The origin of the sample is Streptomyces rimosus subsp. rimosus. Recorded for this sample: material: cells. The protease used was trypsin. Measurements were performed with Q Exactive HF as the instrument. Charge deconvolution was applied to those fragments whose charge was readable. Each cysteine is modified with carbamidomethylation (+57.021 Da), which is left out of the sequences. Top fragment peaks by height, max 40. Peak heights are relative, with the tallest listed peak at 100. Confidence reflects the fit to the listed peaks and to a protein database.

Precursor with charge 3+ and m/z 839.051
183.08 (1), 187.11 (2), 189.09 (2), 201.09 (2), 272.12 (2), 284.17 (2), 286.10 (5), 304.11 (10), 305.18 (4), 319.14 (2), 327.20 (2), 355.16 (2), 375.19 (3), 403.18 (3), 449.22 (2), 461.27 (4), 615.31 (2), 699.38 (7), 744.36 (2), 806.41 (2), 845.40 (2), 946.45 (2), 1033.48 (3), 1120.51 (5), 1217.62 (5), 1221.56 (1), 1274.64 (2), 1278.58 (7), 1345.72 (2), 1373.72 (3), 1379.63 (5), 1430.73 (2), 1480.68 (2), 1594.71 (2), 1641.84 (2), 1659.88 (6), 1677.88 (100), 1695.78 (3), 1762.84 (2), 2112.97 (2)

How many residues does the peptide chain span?
The peptide has 24 residues.

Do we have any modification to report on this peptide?
No modifications to list.

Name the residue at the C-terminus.
That is lysine (K).

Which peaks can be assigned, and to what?
284.17 y2 +HK | 615.31 y5 +TTE | 744.36 y6 +E | 845.40 y7 +T | 946.45 y8 +T | 1033.48 y9 +S | 1120.51 y10 +S | 1221.56 y11 +T | 1278.58 y12 +G | 1379.63 y13 +T | 1480.68 y14 +T | 1594.71 y15 +N | 1695.78 y16 +T | 2112.97 y20 | 189.09 b2 +ST | 304.11 b3 +D | 403.18 b4 +V | 286.10 b3-H2O | 375.19 a4 | 319.14 internal-FGN

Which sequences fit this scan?
STDVFGNVTNTTGTSSTTETTEHK
Certainty: confident, 99%

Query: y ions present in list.
y2, y5, y6, y7, y8, y9, y10, y11, y12, y13, y14, y15, y16 and y20.

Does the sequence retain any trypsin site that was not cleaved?
There are none.

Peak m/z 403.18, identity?
Ion b4 is the peak at m/z 403.18: the first 4 residues (STDV), charge 1+.

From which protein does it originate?
Uncharacterized protein (SRIMR7_31025, A0ABY3Z9M2), residues 210 to 233.